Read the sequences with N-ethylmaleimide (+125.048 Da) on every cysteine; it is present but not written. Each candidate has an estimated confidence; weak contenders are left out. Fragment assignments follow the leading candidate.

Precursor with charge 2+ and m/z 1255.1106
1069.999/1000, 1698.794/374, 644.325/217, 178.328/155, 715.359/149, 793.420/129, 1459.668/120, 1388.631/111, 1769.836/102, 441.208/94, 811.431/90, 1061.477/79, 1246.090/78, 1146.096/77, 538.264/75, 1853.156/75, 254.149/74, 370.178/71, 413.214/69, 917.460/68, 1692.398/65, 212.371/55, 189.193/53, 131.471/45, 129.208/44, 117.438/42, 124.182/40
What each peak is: 644.325: y_6; 715.359: y_7; 1061.477: y_11; 1388.631: y_16; 1459.668: y_17; 1698.794: y_20; 1769.836: y_21; 1069.999: y_26 2+; 811.431: b_10; 254.149: b_3-H2O; 793.420: b_10-H2O; 441.208: int(PSGGAA)
What it could be: {"LASVPSGGAAPAAAGGAAAGSSDAPAAEEK": "90%"}
Modified residues: none
Share of listed intensity explained: 71%
Cleavages seen: 8 of 29
Protein's organism: Yarrowia lipolytica
Observed mass: 2508.207 Da

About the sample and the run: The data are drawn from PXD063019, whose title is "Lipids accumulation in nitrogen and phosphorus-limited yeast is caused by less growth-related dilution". Organisms in this study: Yarrowia lipolytica and Rhodotorula toruloides. Conditions of this sample: strain: IFO0880; material: cells; method: label-free data-dependent acquisition, Orbitrap Fusion Lumos. Protease for the digest: trypsin. Fragmentation = HCD.